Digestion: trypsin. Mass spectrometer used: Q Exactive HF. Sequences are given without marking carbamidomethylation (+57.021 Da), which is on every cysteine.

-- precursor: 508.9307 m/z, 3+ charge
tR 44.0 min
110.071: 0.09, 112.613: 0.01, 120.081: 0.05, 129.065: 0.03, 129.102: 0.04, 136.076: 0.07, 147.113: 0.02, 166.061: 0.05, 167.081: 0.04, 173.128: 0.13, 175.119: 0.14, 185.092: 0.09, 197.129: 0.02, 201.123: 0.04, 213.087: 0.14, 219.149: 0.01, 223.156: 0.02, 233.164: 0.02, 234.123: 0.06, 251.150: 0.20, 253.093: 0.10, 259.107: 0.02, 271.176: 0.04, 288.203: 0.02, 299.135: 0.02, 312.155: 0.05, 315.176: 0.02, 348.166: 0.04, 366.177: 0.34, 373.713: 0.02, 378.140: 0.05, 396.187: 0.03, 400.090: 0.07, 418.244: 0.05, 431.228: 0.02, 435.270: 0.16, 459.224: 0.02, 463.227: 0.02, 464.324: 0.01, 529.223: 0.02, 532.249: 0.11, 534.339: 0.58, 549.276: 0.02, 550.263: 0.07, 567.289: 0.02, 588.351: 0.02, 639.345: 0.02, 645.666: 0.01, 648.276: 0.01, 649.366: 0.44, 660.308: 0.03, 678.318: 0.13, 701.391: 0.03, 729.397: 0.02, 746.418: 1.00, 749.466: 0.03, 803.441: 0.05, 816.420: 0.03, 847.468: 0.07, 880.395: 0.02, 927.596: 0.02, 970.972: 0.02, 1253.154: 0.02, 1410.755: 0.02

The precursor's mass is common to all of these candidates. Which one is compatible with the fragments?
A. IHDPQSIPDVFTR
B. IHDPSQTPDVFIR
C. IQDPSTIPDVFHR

The answer is IHDPSQTPDVFIR, option B.

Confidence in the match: very high, 99%
Identified fragments: 175.119 y1, 288.203 y2, 435.270 y3, 534.339 y4, 649.366 y5, 746.418 y6, 373.713 y6 2+, 847.468 y7, 251.150 b2, 366.177 b3, 463.227 b4, 550.263 b5, 678.318 b6, 271.176 y2-NH3, 418.244 y3-NH3, 729.397 y6-NH3, 348.166 b3-H2O, 532.249 b5-H2O, 660.308 b6-H2O, 223.156 a2, 167.081 int PS-H2O, 185.092 int PS, 213.087 int DP, 253.093 int HD, 312.155 int PDV, 459.224 int PDVF, 110.071 immonium H, 120.081 immonium F